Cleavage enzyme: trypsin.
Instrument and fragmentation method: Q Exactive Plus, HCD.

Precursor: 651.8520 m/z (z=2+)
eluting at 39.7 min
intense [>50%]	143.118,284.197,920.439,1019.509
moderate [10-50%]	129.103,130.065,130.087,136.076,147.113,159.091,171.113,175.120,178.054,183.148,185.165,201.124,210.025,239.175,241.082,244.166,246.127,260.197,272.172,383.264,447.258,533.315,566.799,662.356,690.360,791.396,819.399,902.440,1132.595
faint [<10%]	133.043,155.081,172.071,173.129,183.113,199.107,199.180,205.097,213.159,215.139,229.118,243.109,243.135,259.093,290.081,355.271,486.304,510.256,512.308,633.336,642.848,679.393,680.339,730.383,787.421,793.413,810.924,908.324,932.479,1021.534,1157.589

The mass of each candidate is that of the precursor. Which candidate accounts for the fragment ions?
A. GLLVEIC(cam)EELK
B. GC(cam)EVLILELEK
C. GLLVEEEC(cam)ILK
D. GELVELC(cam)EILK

Best fit: C

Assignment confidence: confident, 99%
Peak annotations:
m/z 129.103: y(1)-H2O
m/z 130.087: y(1)-NH3
m/z 133.043: immonium C(cam)
m/z 143.118: a(2)
m/z 147.113: y(1)
m/z 171.113: b(2)
m/z 185.165: LV-CO internal
m/z 201.124: VE-CO internal
m/z 213.159: LV internal
m/z 229.118: VE internal
m/z 241.082: EE-H2O internal
m/z 259.093: EE internal
m/z 260.197: y(2)
m/z 284.197: b(3)
m/z 290.081: EC(cam) internal
m/z 355.271: y(3)-H2O
m/z 383.264: b(4)
m/z 510.256: y(8)++
m/z 512.308: b(5)
m/z 533.315: y(4)
m/z 566.799: y(9)++
m/z 642.848: prec-H2O++
m/z 662.356: y(5)
m/z 791.396: y(6)
m/z 920.439: y(7)
m/z 1019.509: y(8)
m/z 1132.595: y(9)